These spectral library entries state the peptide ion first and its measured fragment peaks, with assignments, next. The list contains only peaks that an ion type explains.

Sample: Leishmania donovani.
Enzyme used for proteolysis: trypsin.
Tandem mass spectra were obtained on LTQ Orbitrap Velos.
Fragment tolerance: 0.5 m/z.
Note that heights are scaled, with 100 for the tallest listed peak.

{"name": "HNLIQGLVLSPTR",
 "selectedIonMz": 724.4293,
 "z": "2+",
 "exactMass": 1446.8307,
 "peakList": [[252.10, 16, "b2"], [347.15, 51, "b3-H2O"], [365.20, 18, "b3"], [450.24, 23, "a4"], [460.30, 41, "y4 or b4-H2O"], [478.37, 39, "b4"], [556.28, 38, "y5-NH3"], [573.29, 27, "y5"], [606.45, 15, "b5"], [672.36, 60, "y6"], [776.32, 13, "b7"], [785.33, 27, "y7"], [842.55, 76, "y8"], [875.47, 32, "b8"], [970.66, 100, "y9"], [988.55, 16, "b9"], [1083.72, 78, "y10"], [1196.73, 57, "y11"], [1310.80, 30, "y12"]]}
Certainty: firm

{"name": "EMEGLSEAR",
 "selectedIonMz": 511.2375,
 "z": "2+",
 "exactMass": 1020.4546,
 "peakList": [[175.10, 3, "y1"], [243.12, 17, "b2-H2O"], [246.24, 13, "y2"], [261.13, 3, "b2"], [375.25, 16, "y3"], [390.30, 3, "b3"], [429.16, 38, "b4-H2O"], [462.24, 100, "y4"], [560.26, 6, "b5"], [575.44, 5, "y5"], [614.33, 3, "y6-H2O"], [632.40, 18, "y6"], [744.43, 6, "y7-NH3"], [761.41, 10, "y7"]]}
Certainty: firm